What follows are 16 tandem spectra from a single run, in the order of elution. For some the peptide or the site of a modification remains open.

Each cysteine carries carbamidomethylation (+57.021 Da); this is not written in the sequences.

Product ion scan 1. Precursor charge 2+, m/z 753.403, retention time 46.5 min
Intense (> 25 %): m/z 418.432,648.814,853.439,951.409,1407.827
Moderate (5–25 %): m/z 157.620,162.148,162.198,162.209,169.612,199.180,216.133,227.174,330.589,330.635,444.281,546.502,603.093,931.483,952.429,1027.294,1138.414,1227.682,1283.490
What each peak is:
444.281,y4
951.409,y9
227.174,b2 +II
853.439,y9-H3PO4
199.180,a2
Match: IIISKPEGGS[Phospho]PSIK
Confidence: about even

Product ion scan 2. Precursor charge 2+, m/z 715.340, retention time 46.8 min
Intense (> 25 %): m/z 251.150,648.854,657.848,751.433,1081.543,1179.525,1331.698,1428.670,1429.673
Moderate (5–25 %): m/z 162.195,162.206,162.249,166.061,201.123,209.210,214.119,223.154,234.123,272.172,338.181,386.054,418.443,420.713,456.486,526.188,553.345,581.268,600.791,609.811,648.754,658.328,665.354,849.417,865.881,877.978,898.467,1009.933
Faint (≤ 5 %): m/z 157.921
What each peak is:
526.188,y4
849.417,y7 +PLL
1179.525,y10 +SQD
251.150,b2 +LH
338.181,b3 +S
581.268,b5 +QD
751.433,y7-H3PO4
1081.543,y10-H3PO4
609.811,y11-H3PO4++
223.154,a2
1429.673,precursor
Match: LHSQDPLLS[Phospho]PDK
Confidence: highly likely
Modified residues: phosphorylation on S9 | Theoretical neutral mass: 1428.6650 Da | Bonds covered: 4 of 11 | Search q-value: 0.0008

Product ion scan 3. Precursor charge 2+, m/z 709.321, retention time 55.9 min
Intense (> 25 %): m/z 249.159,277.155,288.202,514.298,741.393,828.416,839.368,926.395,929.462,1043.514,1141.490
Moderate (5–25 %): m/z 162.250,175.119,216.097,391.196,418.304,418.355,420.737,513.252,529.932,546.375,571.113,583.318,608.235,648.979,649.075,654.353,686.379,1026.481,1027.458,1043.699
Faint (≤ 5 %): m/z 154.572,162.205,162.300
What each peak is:
175.119,y1 +R
288.202,y2 +L
514.298,y4 +PE
839.368,y7 +SAS[Phospho]
926.395,y8 +S
1027.458,y9 +T
1141.490,y10 +N
277.155,b2 +YL
391.196,b3 +N
583.318,y5-H3PO4
654.353,y6-H3PO4
741.393,y7-H3PO4
828.416,y8-H3PO4
929.462,y9-H3PO4
1043.514,y10-H3PO4
249.159,a2
216.097,internal NT
Match: YLNTSSAS[Phospho]PELR
Confidence: almost certain
Modified residues: phosphorylation on S8 | Theoretical neutral mass: 1416.6286 Da | Bonds covered: 7 of 11

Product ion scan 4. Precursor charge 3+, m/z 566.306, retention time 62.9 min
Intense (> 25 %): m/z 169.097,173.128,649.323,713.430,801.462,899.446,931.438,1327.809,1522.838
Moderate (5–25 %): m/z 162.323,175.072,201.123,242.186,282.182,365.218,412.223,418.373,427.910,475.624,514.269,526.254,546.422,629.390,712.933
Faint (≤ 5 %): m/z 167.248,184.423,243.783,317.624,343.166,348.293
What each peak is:
899.446,y8
514.269,y9++ +K
1522.838,y14
175.072,b2 +SS
343.166,b4 +PA
801.462,y8-H3PO4
1327.809,y13-H3PO4
712.933,y14-H3PO4++
169.097,internal PA
242.186,internal IK
282.182,internal PAI
Match: SSPAITIKPFGS[Phospho]VGKK
Confidence: highly likely
Modified residues: phosphorylation on S12 | Theoretical neutral mass: 1695.8961 Da | Bonds covered: 4 of 15 | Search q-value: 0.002

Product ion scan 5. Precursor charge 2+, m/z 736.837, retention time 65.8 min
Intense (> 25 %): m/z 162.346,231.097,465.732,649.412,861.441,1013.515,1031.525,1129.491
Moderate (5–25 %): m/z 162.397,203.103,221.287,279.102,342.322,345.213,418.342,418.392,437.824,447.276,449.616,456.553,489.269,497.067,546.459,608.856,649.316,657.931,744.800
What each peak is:
345.213,y3 +PTK
489.269,y5 +GS
861.441,y8 +PQF
1129.491,y10 +TS[Phospho]
231.097,b2 +TE
465.732,y9-H3PO4++
1031.525,y10-H3PO4
203.103,a2
Match: TEITS[Phospho]PQFGSPTK
Confidence: highly likely
Modified residues: phosphorylation on S5 | Theoretical neutral mass: 1471.6596 Da | Bonds covered: 5 of 12 | Protein: Protein AHNAK2 (LOC113057207, A0A6P6L6M2) | Location: 3058-3070

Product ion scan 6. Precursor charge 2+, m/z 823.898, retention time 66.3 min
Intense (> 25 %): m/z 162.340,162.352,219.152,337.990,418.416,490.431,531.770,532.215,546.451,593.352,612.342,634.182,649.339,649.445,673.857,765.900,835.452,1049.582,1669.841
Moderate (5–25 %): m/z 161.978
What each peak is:
593.352,y5
835.452,y7 +QN
1049.582,y9 +TL
673.857,y12-H3PO4++
Match: TTS[Phospho]DLTLQNPALHR
Confidence: more likely than not
Alternative assignments: T[Phospho]TSDLTLQNPALHR, less likely
The site of the modification is ambiguous.

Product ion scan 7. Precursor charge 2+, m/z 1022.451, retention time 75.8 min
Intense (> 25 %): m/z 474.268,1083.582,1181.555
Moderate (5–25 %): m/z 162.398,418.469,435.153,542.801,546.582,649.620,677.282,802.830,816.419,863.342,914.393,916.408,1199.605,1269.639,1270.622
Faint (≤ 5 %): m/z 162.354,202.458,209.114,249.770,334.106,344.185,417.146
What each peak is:
474.268,y4
914.393,y8
1181.555,y11 +PAV
334.106,b3 +MSD
435.153,b4 +T
677.282,b6 +LE
863.342,b8 +AD
816.419,y8-H3PO4
1083.582,y11-H3PO4
1269.639,y13-H3PO4
417.146,b4-H2O
Match: MSDTLEADPAVTTGT[Phospho]PTTR
Confidence: about even
Alternative assignments: MSDTLEADPAVT[Phospho]TGTPTTR, less likely; MSDTLEADPAVTT[Phospho]GTPTTR, less likely
The site of the modification is ambiguous.
Protein: small monomeric GTPase (LOC113069853, A0A6P6MQJ2) | Location: 191-209

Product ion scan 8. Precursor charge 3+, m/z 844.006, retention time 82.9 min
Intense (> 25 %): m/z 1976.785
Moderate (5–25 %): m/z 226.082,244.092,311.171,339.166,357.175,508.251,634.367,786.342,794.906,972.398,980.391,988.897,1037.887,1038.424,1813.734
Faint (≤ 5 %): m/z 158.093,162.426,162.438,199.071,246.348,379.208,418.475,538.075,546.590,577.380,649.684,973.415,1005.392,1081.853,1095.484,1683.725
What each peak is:
379.208,y3 +FGR
508.251,y4 +E
786.342,y6 +YD
972.398,y8 +GE
1037.887,y16++
244.092,b2 +EN
357.175,b3 +L
158.093,y1-NH3
1813.734,y15-H3PO4
1976.785,y16-H3PO4
988.897,y16-H3PO4++
1038.424,y17-H3PO4++
226.082,b2-H2O
339.166,b3-H2O
Match: ENLVYNEREES[Phospho]DGEYDEFGR
Confidence: highly likely
Modified residues: phosphorylation on S11 | Theoretical neutral mass: 2528.9969 Da | Bonds covered: 7 of 19

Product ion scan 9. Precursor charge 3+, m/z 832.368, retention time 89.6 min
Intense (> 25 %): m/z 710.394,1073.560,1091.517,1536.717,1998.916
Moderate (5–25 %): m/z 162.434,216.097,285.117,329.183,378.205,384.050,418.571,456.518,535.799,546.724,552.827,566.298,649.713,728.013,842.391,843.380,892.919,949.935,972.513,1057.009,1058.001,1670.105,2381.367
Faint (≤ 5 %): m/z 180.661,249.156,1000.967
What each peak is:
1536.717,y14
842.391,y15++ +F
892.919,y16++ +T
949.935,y17++ +N
1057.009,y19++ +LT
216.097,b2 +SQ
329.183,y3-H2O
1091.517,y20-H3PO4++
285.117,b3-H3PO4
Match: SQS[Phospho]LTNTFSETLRGNTTDDEAK
Confidence: highly likely
Modified residues: phosphorylation on S3 | Theoretical neutral mass: 2494.0861 Da | Bonds covered: 6 of 21 | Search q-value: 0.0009 | Protein: Synapsin-3 (syn3, A0A6P6K4U1) | Location: 499-520

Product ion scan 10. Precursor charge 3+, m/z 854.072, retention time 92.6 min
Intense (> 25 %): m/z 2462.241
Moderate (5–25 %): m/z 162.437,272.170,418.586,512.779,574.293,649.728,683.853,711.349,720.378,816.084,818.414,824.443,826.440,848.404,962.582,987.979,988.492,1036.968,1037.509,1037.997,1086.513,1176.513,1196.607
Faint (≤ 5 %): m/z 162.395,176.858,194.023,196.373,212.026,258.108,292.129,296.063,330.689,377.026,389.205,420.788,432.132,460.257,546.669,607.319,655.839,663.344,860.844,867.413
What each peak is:
272.170,y2 +PR
460.257,y4 +ST
574.293,y5 +N
711.349,y6 +H
824.443,y7 +L
512.779,y9++ +SL
1196.607,y11 +GD
683.853,y13++ +GL
867.413,y16++ +S[Phospho]SL
1036.968,y19++ +HSD
1086.513,y20++ +V
389.205,b4
818.414,y16-H3PO4++
987.979,y19-H3PO4++
1037.509,y20-H3PO4++
258.108,b3-H2O
607.319,b6-H2O
1176.513,b11-H2O
848.404,precursor-NH3+++
Match: TSSLVHSDS[Phospho]SLGLGDSLLHNSTPR
Confidence: about even
Alternative assignments: TSSLVHSDSS[Phospho]LGLGDSLLHNSTPR, about even
The site of the modification is ambiguous.
Protein: Echinoderm microtubule-associated protein-like 4 (LOC113057239, A0A6P6L6V1) | Location: 911-934

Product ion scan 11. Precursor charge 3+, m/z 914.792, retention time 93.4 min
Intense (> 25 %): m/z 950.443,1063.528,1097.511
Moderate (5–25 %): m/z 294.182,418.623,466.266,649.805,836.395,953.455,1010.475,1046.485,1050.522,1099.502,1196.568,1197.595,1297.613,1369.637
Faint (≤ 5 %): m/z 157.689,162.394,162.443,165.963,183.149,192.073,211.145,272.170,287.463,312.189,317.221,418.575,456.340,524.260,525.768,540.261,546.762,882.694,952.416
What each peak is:
540.261,y4
953.455,y8
1010.475,y9 +G
1097.511,y10 +S
1196.568,y11 +V
1297.613,y12 +T
836.395,b8
950.443,b9 +N
1063.528,b10 +I
1046.485,b10-NH3
183.149,internal IP-CO
211.145,internal IP
294.182,internal PIT-H2O
312.189,internal PIT
Match: NNGHSVQVNIPITATVSGGNLEETYK
Confidence: highly likely
Modified residues: none | Theoretical neutral mass: 2741.3620 Da | Bonds covered: 9 of 25 | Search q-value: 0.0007

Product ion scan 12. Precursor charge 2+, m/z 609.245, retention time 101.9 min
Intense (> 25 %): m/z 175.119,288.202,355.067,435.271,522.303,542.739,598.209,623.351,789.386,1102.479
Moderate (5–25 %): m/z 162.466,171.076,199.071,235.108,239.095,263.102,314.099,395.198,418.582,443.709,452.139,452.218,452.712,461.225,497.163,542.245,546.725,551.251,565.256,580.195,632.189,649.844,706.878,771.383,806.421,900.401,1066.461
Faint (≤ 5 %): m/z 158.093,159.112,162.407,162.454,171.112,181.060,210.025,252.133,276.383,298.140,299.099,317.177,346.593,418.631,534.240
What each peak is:
175.119,y1 +R
288.202,y2 +L
435.271,y3 +F
522.303,y4 +S
623.351,y5 +T
199.071,b2 +[Gln->pyro-Glu]-QS
314.099,b3 +D
158.093,y1-NH3
806.421,y7-H3PO4
461.225,y8-H3PO4++
181.060,b2-H2O
497.163,b5-H3PO4
598.209,b6-H3PO4
171.076,a2
235.108,internal SF
Match: [Gln->pyro-Glu]-QSDS[Phospho]NTSFLR
Confidence: almost certain
Modified residues: cyclisation to pyroglutamate on the N-terminus and phosphorylation on S4 | Theoretical neutral mass: 1216.4761 Da | Bonds covered: 7 of 9 | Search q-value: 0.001

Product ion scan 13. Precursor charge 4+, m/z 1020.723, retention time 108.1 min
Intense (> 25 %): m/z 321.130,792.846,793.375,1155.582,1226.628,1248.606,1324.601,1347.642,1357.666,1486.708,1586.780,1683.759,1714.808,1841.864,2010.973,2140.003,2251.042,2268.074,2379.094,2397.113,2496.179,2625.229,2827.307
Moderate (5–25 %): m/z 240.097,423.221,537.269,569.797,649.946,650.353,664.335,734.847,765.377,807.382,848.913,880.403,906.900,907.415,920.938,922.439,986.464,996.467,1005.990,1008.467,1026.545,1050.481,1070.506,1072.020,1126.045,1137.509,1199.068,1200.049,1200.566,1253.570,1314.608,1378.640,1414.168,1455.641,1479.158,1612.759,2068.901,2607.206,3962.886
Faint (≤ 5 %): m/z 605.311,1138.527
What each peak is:
423.221,y3 +FEK
537.269,y4 +N
650.353,y5 +L
765.377,y6 +D
880.403,y7 +D
1008.467,y8 +Q
1137.509,y9 +E
1347.642,y11 +PL
1612.759,y13 +HQ
920.938,y15++ +VE
2010.973,y17 +GL
1005.990,y17++
2140.003,y18 +E
1070.506,y18++
2268.074,y19 +Q
2397.113,y20 +E
1199.068,y20++
2496.179,y21 +V
1248.606,y21++
2625.229,y22 +E
1378.640,y23++ +M
2827.307,y24 +A
1414.168,y24++
1253.570,b11
1324.601,b12 +A
1455.641,b13 +M
792.846,b14++ +E
1683.759,b15 +V
906.900,b16++ +E
2251.042,y19-NH3
1126.045,y19-NH3++
2379.094,y20-H2O
2607.206,y22-H2O
1026.545,b10-H3PO4
1155.582,b11-H3PO4
1226.628,b12-H3PO4
1357.666,b13-H3PO4
1486.708,b14-H3PO4
1714.808,b16-H3PO4
986.464,b18-H3PO4++
Match: AGS[Phospho]LHKHELAEAMEVEQEGLVEHQPLEQDDLNFEK
Confidence: almost certain
Modified residues: phosphorylation on S3 | Theoretical neutral mass: 4078.8620 Da | Bonds covered: 18 of 34 | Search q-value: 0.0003

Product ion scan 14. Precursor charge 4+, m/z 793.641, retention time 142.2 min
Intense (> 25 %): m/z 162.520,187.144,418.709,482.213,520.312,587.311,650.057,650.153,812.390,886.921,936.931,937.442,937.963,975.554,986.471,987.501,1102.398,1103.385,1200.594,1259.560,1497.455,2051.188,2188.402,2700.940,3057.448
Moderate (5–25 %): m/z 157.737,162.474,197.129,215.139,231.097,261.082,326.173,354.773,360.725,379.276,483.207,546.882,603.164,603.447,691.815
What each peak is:
520.312,y4
975.554,y8
936.931,y15++
986.471,y16++ +V
215.139,b2 +IT
1200.594,b10
587.311,y10-H3PO4++
691.815,y11-NH3++
197.129,b2-H2O
326.173,b3-H2O
812.390,b7-NH3
187.144,a2
Match: ITELDKELEEVTMQLQDT[Phospho]PEKTPYIK
Confidence: about even

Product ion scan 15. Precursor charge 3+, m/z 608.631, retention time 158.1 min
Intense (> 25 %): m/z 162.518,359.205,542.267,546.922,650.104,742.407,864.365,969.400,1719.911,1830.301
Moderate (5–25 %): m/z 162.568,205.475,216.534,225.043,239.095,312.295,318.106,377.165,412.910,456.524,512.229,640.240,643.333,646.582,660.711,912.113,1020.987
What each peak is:
359.205,y3 +PSR
640.240,y5 +NS[Phospho]
377.165,y6++ +I
969.400,y8 +SE
643.333,b6
742.407,b7 +V
542.267,y5-H3PO4
864.365,y7-H2O
512.229,b5-H2O
Match: TGLEELVLSEINS[Phospho]PSR
Confidence: highly likely
Modified residues: phosphorylation on S13 | Theoretical neutral mass: 1822.8714 Da | Bonds covered: 6 of 15 | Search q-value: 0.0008 | Protein: GRIP1-associated protein 1-like isoform X1 (LOC113106996, A0A6P6PVT3) | Location: 669-684

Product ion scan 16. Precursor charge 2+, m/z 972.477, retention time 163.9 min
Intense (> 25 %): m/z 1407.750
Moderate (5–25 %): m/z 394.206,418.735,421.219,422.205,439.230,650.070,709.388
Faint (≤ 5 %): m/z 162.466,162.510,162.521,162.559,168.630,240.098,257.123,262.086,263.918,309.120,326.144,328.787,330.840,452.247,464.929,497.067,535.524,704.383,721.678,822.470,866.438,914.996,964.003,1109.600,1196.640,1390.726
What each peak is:
452.247,y4
709.388,y7 +GSL
822.470,y8 +L
1109.600,y11 +SSL
1196.640,y12 +S
1407.750,y14 +PN
704.383,y14++
257.123,b2 +QQ
1390.726,y14-NH3
240.098,b2-NH3
326.144,b3-H3PO4
439.230,b4-H3PO4
Match: QQS[Phospho]IPNSSSLLGSLFGTK
Confidence: highly likely
Modified residues: phosphorylation on S3 | Theoretical neutral mass: 1942.9401 Da | Bonds covered: 7 of 17 | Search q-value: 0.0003

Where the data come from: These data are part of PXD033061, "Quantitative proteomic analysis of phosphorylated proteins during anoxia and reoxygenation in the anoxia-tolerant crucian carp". Source species: Carassius carassius. Brain tissue lysed, acetone-precipitated, reduced, alkylated and trypsin-digested; phosphopeptides enriched on TiO2; nano-LC C18 50 cm, 180 min gradient; Q Exactive data-dependent top-10 HCD, label-free quantitation. Conditions of this sample: material: brain; extract: phosphopeptides (TiO2 enrichment). Proteolysis: trypsin. Mass spectrometer used: Q Exactive.